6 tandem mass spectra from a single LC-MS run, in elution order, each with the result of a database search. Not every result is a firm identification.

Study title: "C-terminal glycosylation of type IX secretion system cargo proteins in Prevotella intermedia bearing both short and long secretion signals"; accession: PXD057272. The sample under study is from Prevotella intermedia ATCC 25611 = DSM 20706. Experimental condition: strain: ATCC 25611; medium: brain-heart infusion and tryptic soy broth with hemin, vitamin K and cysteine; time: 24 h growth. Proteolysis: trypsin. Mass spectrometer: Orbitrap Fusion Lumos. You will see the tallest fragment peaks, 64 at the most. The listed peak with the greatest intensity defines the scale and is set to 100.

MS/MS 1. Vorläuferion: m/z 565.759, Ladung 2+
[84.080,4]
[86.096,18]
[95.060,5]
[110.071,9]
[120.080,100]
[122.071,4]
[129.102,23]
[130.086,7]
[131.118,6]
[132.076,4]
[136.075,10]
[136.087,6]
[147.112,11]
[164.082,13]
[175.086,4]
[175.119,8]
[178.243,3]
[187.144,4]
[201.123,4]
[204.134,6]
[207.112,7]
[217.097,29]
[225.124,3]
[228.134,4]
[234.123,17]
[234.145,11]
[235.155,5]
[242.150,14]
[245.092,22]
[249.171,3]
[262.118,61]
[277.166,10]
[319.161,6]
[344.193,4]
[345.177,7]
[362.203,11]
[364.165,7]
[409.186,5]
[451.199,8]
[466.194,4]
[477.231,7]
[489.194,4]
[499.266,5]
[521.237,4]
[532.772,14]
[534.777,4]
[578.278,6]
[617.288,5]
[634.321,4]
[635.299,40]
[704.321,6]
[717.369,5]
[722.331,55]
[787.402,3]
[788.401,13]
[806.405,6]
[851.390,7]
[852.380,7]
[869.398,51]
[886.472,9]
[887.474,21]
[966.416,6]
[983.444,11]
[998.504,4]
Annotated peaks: 84.080 -> Imm-K-NH3 | 120.080 -> Imm-F | 129.102 -> y1-H2O | 130.086 -> y1-NH3 | 147.112 -> y1 | 234.123 -> a2 | 234.145 -> y2 | 245.092 -> b2-NH3 | 262.118 -> b2 | 344.193 -> y3-H2O | 345.177 -> y3-NH3 | 362.203 -> y3 | 409.186 -> b3 | 477.231 -> y4 | 578.278 -> y5 | 617.288 -> y6-H2O | 635.299 -> y6 | 704.321 -> y7-H2O | 722.331 -> y7 | 851.390 -> y8-H2O | 852.380 -> y8-NH3 | 869.398 -> y8 | 966.416 -> y9-NH3 | 983.444 -> y9
Peptide candidates:
1. FNFSGTDQSK - 0.99
Monoisotopic mass: 1129.5040 Da; Protein match: Energy-dependent translational throttle protein EttA (ettA, A0A246EX97); Residues: 442-451; Organism: Prevotella intermedia

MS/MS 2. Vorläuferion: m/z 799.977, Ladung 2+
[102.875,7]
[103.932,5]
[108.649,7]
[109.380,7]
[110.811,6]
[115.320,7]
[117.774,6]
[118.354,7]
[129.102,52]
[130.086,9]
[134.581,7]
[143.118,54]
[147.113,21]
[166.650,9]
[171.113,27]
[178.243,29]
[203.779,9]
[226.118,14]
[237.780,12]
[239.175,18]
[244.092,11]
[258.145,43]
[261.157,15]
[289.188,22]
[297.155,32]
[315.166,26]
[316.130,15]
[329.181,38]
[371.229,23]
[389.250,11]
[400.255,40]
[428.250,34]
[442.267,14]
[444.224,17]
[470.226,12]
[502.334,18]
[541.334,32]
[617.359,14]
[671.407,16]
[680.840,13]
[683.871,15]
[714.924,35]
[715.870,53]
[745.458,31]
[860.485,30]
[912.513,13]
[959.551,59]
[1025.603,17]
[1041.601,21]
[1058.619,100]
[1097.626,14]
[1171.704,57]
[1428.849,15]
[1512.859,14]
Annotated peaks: 129.102 -> y1-H2O | 130.086 -> y1-NH3 | 143.118 -> a2 | 147.113 -> y1 | 171.113 -> b2 | 258.145 -> b3 | 297.155 -> b4-H2O | 315.166 -> b4 | 371.229 -> internal-SGLI | 389.250 -> y3 | 400.255 -> a5 | 428.250 -> b5 | 442.267 -> internal-VVDK | 502.334 -> y4 | 541.334 -> b6 | 617.359 -> y5 | 671.407 -> y12^2 | 714.924 -> y13^2 | 745.458 -> y6 | 860.485 -> y7 | 959.551 -> y8 | 1041.601 -> y9-NH3 | 1058.619 -> y9 | 1097.626 -> b11 | 1171.704 -> y10 | 1428.849 -> y13
Peptide candidates:
1. AVSGLIVVDKDLNKK - 0.99
Monoisotopic mass: 1597.9403 Da

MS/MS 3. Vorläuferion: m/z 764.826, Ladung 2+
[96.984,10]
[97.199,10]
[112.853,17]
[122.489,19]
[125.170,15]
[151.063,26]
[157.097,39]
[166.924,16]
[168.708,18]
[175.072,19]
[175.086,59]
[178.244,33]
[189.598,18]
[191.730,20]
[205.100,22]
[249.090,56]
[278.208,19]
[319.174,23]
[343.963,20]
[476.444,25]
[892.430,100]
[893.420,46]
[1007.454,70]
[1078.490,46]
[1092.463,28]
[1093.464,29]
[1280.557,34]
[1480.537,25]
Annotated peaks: 249.090 -> b2 | 1092.463 -> y8-NH3 | 1093.464 -> b9 | 1280.557 -> y10
Peptide candidates:
1. TM[Oxidation]GNYVFTYC[Carbamidomethyl]EK - 0.60

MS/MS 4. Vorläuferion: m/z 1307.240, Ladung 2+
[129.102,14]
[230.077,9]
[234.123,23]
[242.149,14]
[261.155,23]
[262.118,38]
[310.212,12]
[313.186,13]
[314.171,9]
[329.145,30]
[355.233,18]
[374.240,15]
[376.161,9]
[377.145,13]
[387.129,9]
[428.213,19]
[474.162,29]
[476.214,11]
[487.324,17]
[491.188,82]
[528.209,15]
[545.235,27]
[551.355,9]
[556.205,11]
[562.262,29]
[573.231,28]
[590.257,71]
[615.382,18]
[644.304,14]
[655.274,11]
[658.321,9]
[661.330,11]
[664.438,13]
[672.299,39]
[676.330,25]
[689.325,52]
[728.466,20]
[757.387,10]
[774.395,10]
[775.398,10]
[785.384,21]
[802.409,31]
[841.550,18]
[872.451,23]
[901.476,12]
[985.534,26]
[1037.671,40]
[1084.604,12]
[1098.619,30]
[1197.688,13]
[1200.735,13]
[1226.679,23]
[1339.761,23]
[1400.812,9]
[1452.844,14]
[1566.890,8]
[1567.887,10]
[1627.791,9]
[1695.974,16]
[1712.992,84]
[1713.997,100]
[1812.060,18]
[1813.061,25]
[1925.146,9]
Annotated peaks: 129.102 -> y1-H2O | 230.077 -> internal-ND | 234.123 -> a2 | 242.149 -> internal-LQ | 261.155 -> y2 | 262.118 -> b2 | 310.212 -> internal-IVP | 313.186 -> internal-PSK | 314.171 -> internal-DVV | 329.145 -> internal-NDV | 355.233 -> internal-LLQ | 374.240 -> y3 | 376.161 -> b3 | 377.145 -> internal-FND | 428.213 -> internal-NDVV | 474.162 -> b4-NH3 | 476.214 -> internal-FNDV | 487.324 -> y4 | 491.188 -> b4 | 551.355 -> internal-PVLLQ | 562.262 -> a5 | 573.231 -> b5-NH3 | 590.257 -> b5 | 615.382 -> y5 | 661.330 -> a6 | 664.438 -> internal-PVLLQL | 672.299 -> b6-NH3 | 676.330 -> internal-PSKAEY | 689.325 -> b6 | 728.466 -> y6 | 785.384 -> b7-NH3 | 802.409 -> b7 | 841.550 -> y7 | 901.476 -> b8 | 1037.671 -> y9 | 1200.735 -> y10 | 1400.812 -> y12 | 1695.974 -> y15-NH3 | 1712.992 -> y15 | 1713.997 -> y15 M+1 | 1812.060 -> y16 | 1813.061 -> y16 M+1 | 1925.146 -> y17
Peptide candidates:
1. NFNDVVIVPSKAEYPVLLQLLNK - 0.99
Monoisotopic mass: 2612.4578 Da

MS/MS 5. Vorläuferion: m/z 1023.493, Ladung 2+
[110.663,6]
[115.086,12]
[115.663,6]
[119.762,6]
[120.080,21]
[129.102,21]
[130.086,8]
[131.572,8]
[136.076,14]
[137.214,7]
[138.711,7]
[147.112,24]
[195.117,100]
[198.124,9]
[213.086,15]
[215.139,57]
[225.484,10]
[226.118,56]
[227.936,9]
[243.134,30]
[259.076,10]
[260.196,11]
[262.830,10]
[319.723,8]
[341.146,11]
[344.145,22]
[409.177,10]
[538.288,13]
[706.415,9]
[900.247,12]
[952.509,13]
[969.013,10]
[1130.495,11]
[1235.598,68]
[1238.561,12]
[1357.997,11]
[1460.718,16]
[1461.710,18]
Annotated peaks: 120.080 -> Imm-F | 129.102 -> y1-H2O | 130.086 -> y1-NH3 | 147.112 -> y1 | 215.139 -> a2 | 243.134 -> b2 | 260.196 -> y2 | 341.146 -> internal-DPQ | 344.145 -> internal-LDD | 706.415 -> y6 | 1235.598 -> y11 | 1460.718 -> y13 | 1461.710 -> y13 M+1
Peptide candidates:
1. EILDDPQPDAMDFLDAIK - 0.90
Monoisotopic mass: 2044.9663 Da

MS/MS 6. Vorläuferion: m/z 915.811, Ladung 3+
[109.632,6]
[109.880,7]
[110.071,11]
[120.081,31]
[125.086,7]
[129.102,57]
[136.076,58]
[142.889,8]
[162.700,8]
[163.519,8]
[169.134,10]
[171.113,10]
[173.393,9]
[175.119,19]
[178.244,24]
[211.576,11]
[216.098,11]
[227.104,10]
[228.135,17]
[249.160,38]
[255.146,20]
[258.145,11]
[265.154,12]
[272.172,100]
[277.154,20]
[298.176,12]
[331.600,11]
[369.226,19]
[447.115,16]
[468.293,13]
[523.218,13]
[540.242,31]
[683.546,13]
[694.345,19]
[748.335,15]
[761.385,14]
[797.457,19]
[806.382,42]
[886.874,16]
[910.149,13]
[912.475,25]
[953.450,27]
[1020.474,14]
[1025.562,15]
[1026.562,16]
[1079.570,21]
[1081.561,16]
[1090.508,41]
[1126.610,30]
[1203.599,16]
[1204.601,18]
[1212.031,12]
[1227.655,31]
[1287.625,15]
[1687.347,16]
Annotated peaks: 110.071 -> Imm-H | 120.081 -> Imm-F | 129.102 -> y1-H2O | 228.135 -> internal-AGV | 258.145 -> b2 | 468.293 -> y4 | 694.345 -> b13-H2O^2 | 761.385 -> b7 | 797.457 -> y7 | 910.149 -> p-NH3^3 | 912.475 -> y8 | 1025.562 -> y9 | 1026.562 -> y9 M+1 | 1090.508 -> b10 | 1126.610 -> y10 | 1203.599 -> b11 | 1204.601 -> b11 M+1 | 1227.655 -> y11 | 1287.625 -> b12-NH3
Peptide candidates:
1. KEFEAGVEEAITTLTTIDSEIAHLK - 0.90
Monoisotopic mass: 2744.4120 Da; Protein match: DUF2461 domain-containing protein (CTI16_08645, A0AAJ3V8Q6); Residues: 34-58; Organism: Prevotella intermedia